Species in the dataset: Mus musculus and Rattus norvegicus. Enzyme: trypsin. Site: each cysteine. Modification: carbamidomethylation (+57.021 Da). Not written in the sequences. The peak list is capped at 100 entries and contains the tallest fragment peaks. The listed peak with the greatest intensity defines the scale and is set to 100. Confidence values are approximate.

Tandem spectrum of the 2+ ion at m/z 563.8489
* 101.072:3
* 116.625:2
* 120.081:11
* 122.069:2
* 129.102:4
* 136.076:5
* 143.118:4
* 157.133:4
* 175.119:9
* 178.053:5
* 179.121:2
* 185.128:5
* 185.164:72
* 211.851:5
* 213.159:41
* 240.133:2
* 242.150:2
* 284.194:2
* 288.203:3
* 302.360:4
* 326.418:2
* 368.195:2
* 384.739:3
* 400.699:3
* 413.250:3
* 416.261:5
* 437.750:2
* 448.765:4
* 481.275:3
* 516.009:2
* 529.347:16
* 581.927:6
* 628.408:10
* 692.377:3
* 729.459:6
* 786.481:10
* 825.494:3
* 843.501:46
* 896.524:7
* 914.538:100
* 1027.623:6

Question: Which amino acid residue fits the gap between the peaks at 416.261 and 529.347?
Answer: The gap comes to 113.086. The residue that fits is leucine or isoleucine (L/I), residue mass 113.084.

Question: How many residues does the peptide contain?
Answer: Its length is 11 residues.

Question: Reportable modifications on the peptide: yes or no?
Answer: No modification to report.

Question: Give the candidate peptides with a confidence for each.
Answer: VLAGGTVLQLR [99%]

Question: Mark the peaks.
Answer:
- 101.07: Imm-Q
- 157.13: int LA-CO
- 175.12: y1
- 185.13: int LA
- 185.16: a2
- 213.16: b2
- 242.15: int LQ
- 284.19: b3
- 288.20: y2
- 384.74: y7-H2O++
- 413.25: y8-H2O++
- 416.26: y3
- 448.77: y9-H2O++
- 481.28: b6-H2O
- 529.35: y4
- 628.41: y5
- 729.46: y6
- 786.48: y7
- 825.49: y8-H2O
- 843.50: y8
- 896.52: y9-H2O
- 914.54: y9
- 1027.62: y10

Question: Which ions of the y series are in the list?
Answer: y1, y2, y3, y4, y5, y6, y7, y8, y9 and y10.

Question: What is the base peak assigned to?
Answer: m/z 914.538 is due to y9, that is, the last 9 residues (AGGTVLQLR), charge 1+.

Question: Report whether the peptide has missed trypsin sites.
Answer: Missed cleavages: none.